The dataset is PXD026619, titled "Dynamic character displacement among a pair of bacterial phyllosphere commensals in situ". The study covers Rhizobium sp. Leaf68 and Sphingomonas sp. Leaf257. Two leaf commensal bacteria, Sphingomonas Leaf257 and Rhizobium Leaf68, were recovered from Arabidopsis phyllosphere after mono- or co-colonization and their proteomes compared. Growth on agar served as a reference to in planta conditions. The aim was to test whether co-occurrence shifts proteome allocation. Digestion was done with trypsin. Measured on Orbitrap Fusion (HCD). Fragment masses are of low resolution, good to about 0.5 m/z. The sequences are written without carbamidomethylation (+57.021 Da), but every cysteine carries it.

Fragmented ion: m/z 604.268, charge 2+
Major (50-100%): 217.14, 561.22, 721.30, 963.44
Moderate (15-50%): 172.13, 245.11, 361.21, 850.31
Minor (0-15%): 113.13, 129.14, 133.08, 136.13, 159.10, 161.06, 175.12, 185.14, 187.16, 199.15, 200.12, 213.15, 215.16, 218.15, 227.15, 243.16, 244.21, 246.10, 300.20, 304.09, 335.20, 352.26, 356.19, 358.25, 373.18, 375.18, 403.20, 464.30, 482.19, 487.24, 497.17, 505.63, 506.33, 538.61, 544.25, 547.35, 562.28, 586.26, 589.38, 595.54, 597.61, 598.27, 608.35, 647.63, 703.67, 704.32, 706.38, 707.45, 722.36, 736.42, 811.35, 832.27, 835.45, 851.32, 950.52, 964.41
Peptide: MILECPECR (0.99)
Modifications: only the fixed ones
Theoretical neutral mass: 1206.5195 Da
Backbone bonds with an ion: 7 of 8
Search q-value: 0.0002
Residues the ladder does not order: M1-I2
Peak annotations: 175.12 y1 | 217.14 a2 | 227.15 b2-H2O | 245.11 b2 | 335.20 y2 | 358.25 b3 | 361.21 y5 2+ | 464.30 y3 | 482.19 y7 2+ | 487.24 b4 | 544.25 y4-NH3 | 561.22 y4 | 562.28 y4 iso1 | 704.32 y5-NH3 | 721.30 y5 | 722.36 y5 iso1 | 832.27 y6-H2O | 850.31 y6 | 851.32 y6 iso1 | 963.44 y7 | 964.41 y7 iso1